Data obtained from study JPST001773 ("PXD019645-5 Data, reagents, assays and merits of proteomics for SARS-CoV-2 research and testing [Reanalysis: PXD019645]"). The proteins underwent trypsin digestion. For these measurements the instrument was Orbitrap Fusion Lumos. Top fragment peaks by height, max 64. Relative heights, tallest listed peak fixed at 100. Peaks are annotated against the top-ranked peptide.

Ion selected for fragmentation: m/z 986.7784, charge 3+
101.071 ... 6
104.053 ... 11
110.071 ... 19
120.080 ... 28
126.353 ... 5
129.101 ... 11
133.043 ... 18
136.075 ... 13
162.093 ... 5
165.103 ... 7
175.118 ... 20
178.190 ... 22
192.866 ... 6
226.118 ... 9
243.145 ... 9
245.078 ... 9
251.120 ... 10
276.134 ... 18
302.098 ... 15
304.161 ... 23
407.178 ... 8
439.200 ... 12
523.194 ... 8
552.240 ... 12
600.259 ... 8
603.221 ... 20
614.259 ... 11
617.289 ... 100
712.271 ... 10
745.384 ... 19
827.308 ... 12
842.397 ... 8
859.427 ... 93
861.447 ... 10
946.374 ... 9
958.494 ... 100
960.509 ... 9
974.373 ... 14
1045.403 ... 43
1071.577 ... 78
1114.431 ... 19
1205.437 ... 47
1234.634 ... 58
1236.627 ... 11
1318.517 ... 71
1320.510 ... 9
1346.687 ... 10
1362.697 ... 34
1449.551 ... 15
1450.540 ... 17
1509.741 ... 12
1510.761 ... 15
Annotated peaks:
175.12 y1 +R
304.16 y2 +E
617.29 y5 +PSE
745.38 y6 +K
859.43 y7 +N
958.49 y8 +V
1071.58 y9 +L
1234.63 y10 +Y
1362.70 y11 +Q
245.08 b2 +DE
302.10 b3 +G
552.24 b5 +LH
712.27 b6 +C[Carbamidomethyl]
974.37 b8 +DF
1045.40 b9 +A
1205.44 b10 +C[Carbamidomethyl]
603.22 b10++
1318.52 b11 +L
1449.55 b12 +M
600.26 y5-NH3
842.40 y7-NH3
946.37 a8
243.15 int NK
276.13 int FQ
407.18 int MFQ
439.20 int FQY
101.07 immonium Q
104.05 immonium M
110.07 immonium H
120.08 immonium F
133.04 immonium C(cam)
136.08 immonium Y
Top candidate: DEGLHC[Carbamidomethyl]DFAC[Carbamidomethyl]LMFQYLVNKPSEER [99%]
Modifications: carbamidomethylation on C6 and carbamidomethylation on C10
Molecular formula: C128H192N34O41S3
Error: -0.4 ppm
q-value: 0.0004